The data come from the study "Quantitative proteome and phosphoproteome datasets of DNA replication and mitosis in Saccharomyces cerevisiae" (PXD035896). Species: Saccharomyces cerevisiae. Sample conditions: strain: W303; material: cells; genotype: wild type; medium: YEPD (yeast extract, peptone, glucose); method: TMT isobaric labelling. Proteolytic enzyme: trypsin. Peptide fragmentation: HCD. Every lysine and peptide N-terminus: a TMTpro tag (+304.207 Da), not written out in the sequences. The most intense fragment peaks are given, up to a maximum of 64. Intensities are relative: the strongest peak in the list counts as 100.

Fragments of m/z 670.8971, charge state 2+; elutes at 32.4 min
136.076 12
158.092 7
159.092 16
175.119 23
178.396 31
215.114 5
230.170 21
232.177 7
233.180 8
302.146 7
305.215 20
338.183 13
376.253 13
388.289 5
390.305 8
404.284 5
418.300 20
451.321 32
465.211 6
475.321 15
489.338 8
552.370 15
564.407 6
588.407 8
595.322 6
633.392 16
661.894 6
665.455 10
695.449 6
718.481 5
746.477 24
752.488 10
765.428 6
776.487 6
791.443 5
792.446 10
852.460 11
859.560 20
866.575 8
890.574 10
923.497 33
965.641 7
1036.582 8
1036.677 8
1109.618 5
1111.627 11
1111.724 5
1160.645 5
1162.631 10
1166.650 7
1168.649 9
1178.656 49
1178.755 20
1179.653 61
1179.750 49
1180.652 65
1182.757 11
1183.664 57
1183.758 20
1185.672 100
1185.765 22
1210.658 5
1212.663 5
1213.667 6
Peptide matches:
* LASGLLYSGR [0.99]
Molecular formula: C54[13C]7H102N14[15N]2O17; Calculated mass: 1339.7784 Da; Mass error: +0.9 ppm; Intensity explained: 23%; Taxon: Saccharomyces cerevisiae; Precursor neutral mass: 1339.780 Da
Marked peaks:
* 175.119 = y1
* 595.322 = y5
* 765.428 = y7
* 852.460 = y8
* 923.497 = y9
* 418.300 = b1
* 489.338 = b2
* 633.392 = b4
* 746.477 = b5
* 859.560 = b6
* 158.092 = y1-NH3
* 215.114 = y2-NH3
* 302.146 = y3-NH3
* 465.211 = y4-NH3
* 390.305 = a1
* 718.481 = a5
* 661.894 = precursor-H2O 2+
* 136.076 = imm(Y)
* 305.215 = tag ion